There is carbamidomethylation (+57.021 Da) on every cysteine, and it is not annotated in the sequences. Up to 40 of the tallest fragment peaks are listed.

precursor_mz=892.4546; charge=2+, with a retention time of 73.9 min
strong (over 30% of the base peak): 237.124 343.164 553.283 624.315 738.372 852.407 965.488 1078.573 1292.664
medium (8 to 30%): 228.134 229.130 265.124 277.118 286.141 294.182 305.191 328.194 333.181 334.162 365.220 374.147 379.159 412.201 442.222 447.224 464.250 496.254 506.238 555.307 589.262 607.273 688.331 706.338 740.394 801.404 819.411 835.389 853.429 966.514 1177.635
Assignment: TYGGLDVLINNAGMAFK
Estimated probability: 0.99
Not ruled out: none
Mods: none
Precursor error: -1.6 ppm
Share of listed intensity explained: 78%
Backbone bonds with an ion: 13 of 16
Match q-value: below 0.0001
Neutral mass: 1782.895 Da
Stretches of unproven order: T1-Y2, F16-K17
Fragment matches:
| m/z | ion |
|---|---|
| 294.18 | y2 |
| 365.22 | y3 |
| 496.25 | y4 |
| 553.28 | y5 |
| 624.32 | y6 |
| 738.37 | y7 |
| 852.41 | y8 |
| 965.49 | y9 |
| 1078.57 | y10 |
| 1177.64 | y11 |
| 1292.66 | y12 |
| 265.12 | b2 |
| 379.16 | b4 |
| 607.27 | b6 |
| 706.34 | b7 |
| 819.41 | b8 |
| 835.39 | y8-NH3 |
| 589.26 | b6-H2O |
| 688.33 | b7-H2O |
| 801.40 | b8-H2O |
| 237.12 | a2 |
| 228.13 | int. IN |
| 286.14 | int. GLD |
| 343.16 | int. GGLD |
| 374.15 | int. NAGM |

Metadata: This sample is of Oncorhynchus mykiss origin. Digested with trypsin. The experiment used TripleTOF 5600 as its mass spectrometer.